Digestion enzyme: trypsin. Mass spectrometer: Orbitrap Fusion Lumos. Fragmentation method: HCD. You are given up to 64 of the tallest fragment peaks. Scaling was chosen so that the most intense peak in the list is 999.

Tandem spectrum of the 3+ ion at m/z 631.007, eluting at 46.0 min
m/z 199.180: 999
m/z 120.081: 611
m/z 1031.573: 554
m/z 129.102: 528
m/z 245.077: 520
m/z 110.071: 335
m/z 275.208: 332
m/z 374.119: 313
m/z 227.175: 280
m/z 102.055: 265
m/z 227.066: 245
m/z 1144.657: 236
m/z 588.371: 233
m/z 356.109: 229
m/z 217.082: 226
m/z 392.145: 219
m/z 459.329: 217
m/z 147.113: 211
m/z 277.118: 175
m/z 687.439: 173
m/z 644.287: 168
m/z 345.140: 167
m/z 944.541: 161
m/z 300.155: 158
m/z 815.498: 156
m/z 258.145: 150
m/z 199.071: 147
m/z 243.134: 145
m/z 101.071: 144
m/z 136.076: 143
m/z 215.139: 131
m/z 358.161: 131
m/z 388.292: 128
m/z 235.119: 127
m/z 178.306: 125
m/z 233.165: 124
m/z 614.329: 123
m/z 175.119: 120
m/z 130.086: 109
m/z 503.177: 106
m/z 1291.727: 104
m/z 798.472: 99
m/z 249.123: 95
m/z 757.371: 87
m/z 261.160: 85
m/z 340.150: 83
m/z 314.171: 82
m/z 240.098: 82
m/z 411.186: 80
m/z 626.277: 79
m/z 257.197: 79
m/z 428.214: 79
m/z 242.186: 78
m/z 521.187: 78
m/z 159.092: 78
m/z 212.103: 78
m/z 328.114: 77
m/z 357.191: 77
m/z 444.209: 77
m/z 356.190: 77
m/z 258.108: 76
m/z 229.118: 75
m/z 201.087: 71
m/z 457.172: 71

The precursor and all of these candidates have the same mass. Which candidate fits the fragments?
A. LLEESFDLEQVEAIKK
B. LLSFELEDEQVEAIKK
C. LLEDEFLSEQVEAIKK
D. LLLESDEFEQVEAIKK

LLEDEFLSEQVEAIKK, choice C. b and y ions that find a matching peak: 9 for A, 9 for B, 12 for C and 9 for D.

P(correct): 0.99
Peak identities:
101.071 Q immonium
102.055 E immonium
120.081 F immonium
129.102 y1-H2O
130.086 y1-NH3
147.113 y1
199.180 a2
227.175 b2
257.197 y2-H2O
275.208 y2
300.155 int(VEA)
314.171 int(EAI)
340.150 int(LED-H2O)
345.140 int(SEQ)
356.109 int(EDE-H2O)
358.161 int(LED)
374.119 int(EDE)
388.292 y3
392.145 int(DEF)
428.214 int(QVEA)
444.209 int(SEQV)
459.329 y4
521.187 int(EDEF)
588.371 y5
687.439 y6
798.472 y7-NH3
815.498 y7
944.541 y8
1031.573 y9
1144.657 y10
1291.727 y11